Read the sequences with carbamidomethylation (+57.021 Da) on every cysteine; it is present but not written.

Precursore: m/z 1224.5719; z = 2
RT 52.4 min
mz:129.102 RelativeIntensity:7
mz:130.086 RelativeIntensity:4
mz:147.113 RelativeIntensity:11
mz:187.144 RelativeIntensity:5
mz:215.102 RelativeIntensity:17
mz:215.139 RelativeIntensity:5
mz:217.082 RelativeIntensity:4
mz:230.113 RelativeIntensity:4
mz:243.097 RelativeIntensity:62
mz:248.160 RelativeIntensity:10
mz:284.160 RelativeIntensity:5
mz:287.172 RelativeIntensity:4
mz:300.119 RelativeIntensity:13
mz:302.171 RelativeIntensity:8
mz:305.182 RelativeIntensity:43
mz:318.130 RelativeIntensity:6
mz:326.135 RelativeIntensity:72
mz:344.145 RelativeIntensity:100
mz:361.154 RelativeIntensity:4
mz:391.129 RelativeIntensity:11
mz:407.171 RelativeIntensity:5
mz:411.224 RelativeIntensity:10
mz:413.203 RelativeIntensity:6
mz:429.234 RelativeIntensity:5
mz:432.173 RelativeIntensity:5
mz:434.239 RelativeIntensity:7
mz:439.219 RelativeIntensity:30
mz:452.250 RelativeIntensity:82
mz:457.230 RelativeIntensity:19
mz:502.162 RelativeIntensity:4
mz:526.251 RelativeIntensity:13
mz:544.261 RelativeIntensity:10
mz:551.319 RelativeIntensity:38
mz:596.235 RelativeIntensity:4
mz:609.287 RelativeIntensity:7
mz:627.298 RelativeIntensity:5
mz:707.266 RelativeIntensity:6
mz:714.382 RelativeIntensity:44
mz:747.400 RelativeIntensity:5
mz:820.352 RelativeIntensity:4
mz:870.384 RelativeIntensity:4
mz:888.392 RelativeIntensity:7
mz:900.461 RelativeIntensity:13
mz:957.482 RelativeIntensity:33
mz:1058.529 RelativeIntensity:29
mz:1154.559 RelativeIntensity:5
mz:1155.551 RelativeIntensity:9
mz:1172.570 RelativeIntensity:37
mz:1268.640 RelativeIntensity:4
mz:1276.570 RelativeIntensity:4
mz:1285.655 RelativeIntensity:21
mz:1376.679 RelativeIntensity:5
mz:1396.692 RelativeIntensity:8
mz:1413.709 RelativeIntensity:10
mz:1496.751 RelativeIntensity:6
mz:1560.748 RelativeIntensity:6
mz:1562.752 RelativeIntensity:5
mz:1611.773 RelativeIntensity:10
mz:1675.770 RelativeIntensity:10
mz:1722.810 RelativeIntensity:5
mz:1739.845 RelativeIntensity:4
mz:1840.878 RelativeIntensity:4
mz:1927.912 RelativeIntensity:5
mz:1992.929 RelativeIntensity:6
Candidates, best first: {"(+26)-SETISTQDM(ox)QLNTGWYVFGTK": "high"}
Theoretical neutral mass: 2447.1315 Da | Error: -0.9 ppm | Backbone bonds with an ion: 18 of 20 | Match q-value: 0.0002 | Order not fixed by the main ion series: S1-E2, T6-Q7
Fragment ions: 344.145 b3, 452.250 y4, 326.135 b3-H2O, 243.097 b2, 714.382 y6, 305.182 y3, 551.319 y5, 1172.570 y10, 957.482 y8, 439.219 b4-H2O, 1058.529 y9, 1285.655 y11, 457.230 b4, 215.102 a2, 526.251 b5-H2O, 900.461 y7, 391.129 int. QDM(ox), 147.113 y1, 1413.709 y12, 544.261 b5, 1675.770 y14, 1611.773 y14-CH4SO, 248.160 y2, 1155.551 y10-NH3, 1396.692 y12-NH3, 302.171 int. TIS, 434.239 y4-H2O, 129.102 y1-H2O, 888.392 b8, 1560.748 y13, 1496.751 y13-CH4SO, 429.234 a4, 1154.559 y10-H2O, 432.173 int. STQD, 1927.912 y17-CH4SO, 627.298 b6-H2O, 284.160 int. TIS-H2O, 407.171 int. GWY, 187.144 int. TI-CO, 215.139 int. TI, 1840.878 y16-CH4SO, 287.172 y3-H2O, 130.086 y1-NH3, 1276.570 b11, 1268.640 y11-NH3, 870.384 b8-H2O, 230.113 int. TQ, 1739.845 y15-CH4SO

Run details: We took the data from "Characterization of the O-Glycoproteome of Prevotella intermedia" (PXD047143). Sample organism: Prevotella intermedia ATCC 25611 = DSM 20706. Experimental condition: strain: ATCC 25611. Enzymatic digestion was performed using trypsin. The spectra were recorded on Orbitrap Fusion Lumos.